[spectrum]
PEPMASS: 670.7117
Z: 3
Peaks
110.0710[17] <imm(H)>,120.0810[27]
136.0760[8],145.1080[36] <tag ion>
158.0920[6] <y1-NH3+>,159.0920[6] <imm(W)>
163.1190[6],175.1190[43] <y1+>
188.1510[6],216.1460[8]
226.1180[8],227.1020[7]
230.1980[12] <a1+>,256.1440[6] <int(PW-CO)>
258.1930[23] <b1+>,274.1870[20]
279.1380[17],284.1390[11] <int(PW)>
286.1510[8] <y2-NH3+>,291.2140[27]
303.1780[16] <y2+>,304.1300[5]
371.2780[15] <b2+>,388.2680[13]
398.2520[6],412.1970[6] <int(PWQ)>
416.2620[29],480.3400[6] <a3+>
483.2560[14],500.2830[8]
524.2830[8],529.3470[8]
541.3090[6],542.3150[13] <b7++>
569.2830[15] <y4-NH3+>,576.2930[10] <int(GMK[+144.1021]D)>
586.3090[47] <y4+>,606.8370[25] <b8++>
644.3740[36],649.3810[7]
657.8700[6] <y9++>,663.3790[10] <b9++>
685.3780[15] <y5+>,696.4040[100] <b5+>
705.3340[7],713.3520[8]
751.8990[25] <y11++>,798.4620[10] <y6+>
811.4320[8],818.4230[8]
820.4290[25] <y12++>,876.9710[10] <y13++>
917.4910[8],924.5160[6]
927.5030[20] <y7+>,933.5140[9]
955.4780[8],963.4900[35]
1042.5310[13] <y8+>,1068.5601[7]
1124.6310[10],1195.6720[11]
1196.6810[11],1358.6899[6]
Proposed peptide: [+144.1021]-LLHGMK[+144.1021]DEIVPWQR (prob. 99%)
Mods: an iTRAQ 4-plex tag on the N-terminus and an iTRAQ 4-plex tag on K6
Molecular formula: C86[13C]6H148N24[15N]2O22S
Monoisotopic mass: 2009.1124 Da
Precursor mass error: +0.4 ppm
Intensity explained: 57%
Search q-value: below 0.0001
Organism: Mus musculus

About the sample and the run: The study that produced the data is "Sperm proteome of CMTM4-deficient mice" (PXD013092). Species sampled: Mus musculus. Sample details: material: sperm; itraq mix: Cmtm4 knockout and wild type. Digestion was done with trypsin. Instrument = Q Exactive.